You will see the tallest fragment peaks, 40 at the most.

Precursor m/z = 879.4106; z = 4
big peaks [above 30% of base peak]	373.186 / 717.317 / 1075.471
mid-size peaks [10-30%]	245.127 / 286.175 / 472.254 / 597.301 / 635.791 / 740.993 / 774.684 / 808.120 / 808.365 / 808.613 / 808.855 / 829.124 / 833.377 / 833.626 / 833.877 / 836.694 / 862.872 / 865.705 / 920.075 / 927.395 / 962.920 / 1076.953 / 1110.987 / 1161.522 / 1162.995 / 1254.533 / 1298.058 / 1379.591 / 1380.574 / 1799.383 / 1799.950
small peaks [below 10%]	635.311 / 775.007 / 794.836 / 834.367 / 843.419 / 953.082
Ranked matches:
* IATPFQVYSWTAPQAEHAMDCVRAEDAYTSR [probable, 90%]
Modifications: none | Elemental formula: C154H228N42O49S2 | Monoisotopic mass: 3513.6082 Da | Share of listed intensity explained: 73% | Species: Homo sapiens | Observed mass: 3513.613 Da
Explained peaks: 1075.47 [y(19)^2]; 717.32 [y(19)^3]; 373.19 [internal-PFQ]; 1110.99 [y(20)^2]; 1161.52 [y(21)^2]; 472.25 [internal-PFQV]; 597.30 [y(5)]; 833.63 [y(29)^4+i]; 833.88 [y(29)^4+2i]; 286.18 [b(3)]; 740.99 [y(20)^3]; 920.08 [y(24)^3]; 245.13 [y(2)-NH3]; 774.68 [y(21)^3]; 862.87 [y(15)^2]; 833.38 [y(29)^4]; 1379.59 [y(24)^2]; 962.92 [y(17)^2]; 1298.06 [y(23)^2]; 865.71 [y(23)^3]; 1254.53 [y(22)^2]; 927.40 [y(16)^2]; 635.79 [y(11)^2]; 836.69 [y(22)^3]; 635.31 [internal-PFQVY]; 953.08 [y(25)^3]

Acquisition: Organism: Homo sapiens. Sample details: strain: HEK293; material: cell lysate; extract: GFP-Trap affinity pull-down. Proteins were digested with trypsin. The mass spectrometer used was Q Exactive HF-X, with HCD as the fragmentation method.